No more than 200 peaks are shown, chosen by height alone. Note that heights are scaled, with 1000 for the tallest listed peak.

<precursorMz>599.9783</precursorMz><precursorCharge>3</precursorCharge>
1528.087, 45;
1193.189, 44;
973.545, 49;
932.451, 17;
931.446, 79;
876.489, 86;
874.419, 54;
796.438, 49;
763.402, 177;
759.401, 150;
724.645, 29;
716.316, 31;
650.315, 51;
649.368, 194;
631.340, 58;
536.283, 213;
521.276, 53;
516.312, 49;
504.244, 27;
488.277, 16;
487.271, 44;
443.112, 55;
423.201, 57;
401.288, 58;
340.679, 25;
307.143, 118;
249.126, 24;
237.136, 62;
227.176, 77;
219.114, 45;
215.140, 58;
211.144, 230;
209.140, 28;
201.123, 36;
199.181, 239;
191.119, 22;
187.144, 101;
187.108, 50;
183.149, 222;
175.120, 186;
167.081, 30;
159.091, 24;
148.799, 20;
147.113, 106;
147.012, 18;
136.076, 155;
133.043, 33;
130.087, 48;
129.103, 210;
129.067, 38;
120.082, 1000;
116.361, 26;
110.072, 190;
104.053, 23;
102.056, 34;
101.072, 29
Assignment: HVDALLFAGDGADDILR - confident
PTMs: none
Elemental formula: C79H124N22O26
Calculated monoisotopic mass: 1796.9057 Da
Matched intensity: 50%
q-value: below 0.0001
Measured neutral mass: 1796.913 Da
Residues the ladder does not order: H1-V2, D3-A4, G11-A12
Peak identities:
- 101.07: AG-CO internal
- 110.07: imm. H
- 120.08: imm. F
- 129.07: AG internal
- 175.12: y(1)
- 191.12: FA-CO internal
- 209.14: a(2)
- 219.11: FA internal
- 237.14: b(2)
- 401.29: y(3)
- 423.20: b(4)
- 516.31: y(4)
- 536.28: b(5)
- 631.34: y(5)
- 649.37: b(6)
- 759.40: y(7)
- 796.44: b(7)
- 874.42: y(8)
- 931.45: y(9)
- 932.45: y(9)+i
Likely also present: ILPLIETLC(+57.02)K (2+, m/z 600.36): y(1) 147.11, b(2) 227.18, y(2) 307.14, y(4) 521.28, y(5) 650.32, y(6) 763.40, y(7) 876.49, y(8) 973.55

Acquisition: Recorded for this sample: material: cell pellet. The peptides result from digestion with trypsin. Acquisition instrument: Q Exactive.